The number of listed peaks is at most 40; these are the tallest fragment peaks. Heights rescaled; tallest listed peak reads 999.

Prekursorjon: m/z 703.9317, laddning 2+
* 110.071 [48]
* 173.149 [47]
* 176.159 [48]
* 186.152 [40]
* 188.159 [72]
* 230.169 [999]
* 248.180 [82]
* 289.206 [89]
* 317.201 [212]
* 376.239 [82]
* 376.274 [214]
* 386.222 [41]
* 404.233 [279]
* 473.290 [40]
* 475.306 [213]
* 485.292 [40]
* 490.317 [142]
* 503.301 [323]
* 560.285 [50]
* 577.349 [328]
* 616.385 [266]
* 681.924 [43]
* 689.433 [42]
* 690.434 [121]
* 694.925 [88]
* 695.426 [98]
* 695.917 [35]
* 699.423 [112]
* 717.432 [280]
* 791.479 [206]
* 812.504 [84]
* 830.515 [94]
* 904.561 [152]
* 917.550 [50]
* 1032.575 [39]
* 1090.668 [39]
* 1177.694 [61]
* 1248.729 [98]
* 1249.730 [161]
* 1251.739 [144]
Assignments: 376.27: y1 | 490.32: y2 | 577.35: y3 | 690.43: y4 | 791.48: y5 | 904.56: y6 | 1090.67: y8 | 317.20: b1 | 404.23: b2 | 503.30: b3 | 616.39: b4 | 717.43: b5 | 830.52: b6 | 917.55: b7 | 473.29: y2-NH3 | 386.22: b2-H2O | 485.29: b3-H2O | 699.42: b5-H2O | 812.50: b6-H2O | 289.21: a1 | 376.24: a2 | 475.31: a3 | 689.43: a5 | 694.93: precursor-H2O²⁺ | 695.43: precursor-NH3²⁺ | 230.17: tag ion
Candidates, best first: {"(tmt)-SSVLTISNK(tmt)": "confident, 99%"}
Modifications: a TMT 6/10/11-plex tag on the N-terminus and a TMT 6/10/11-plex tag on K9
Elemental formula: C56[13C]8H113N13[15N]2O19
Theoretical neutral mass: 1405.8546 Da
Mass error: -4.1 ppm
Bonds covered: 8 of 8
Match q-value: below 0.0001
Residues whose order the peaks leave open: none

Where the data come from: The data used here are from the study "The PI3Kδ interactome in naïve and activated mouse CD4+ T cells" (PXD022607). The sample originates from Mus musculus. Sample details: material: CD4+ T cell blasts; extract: streptavidin affinity purification; mixed: p110δ-AviTag vs control pull-down, unstimulated vs TCR-stimulated. For digestion, trypsin was used. The measurements used Q Exactive Plus as the mass spectrometer and HCD for fragmentation.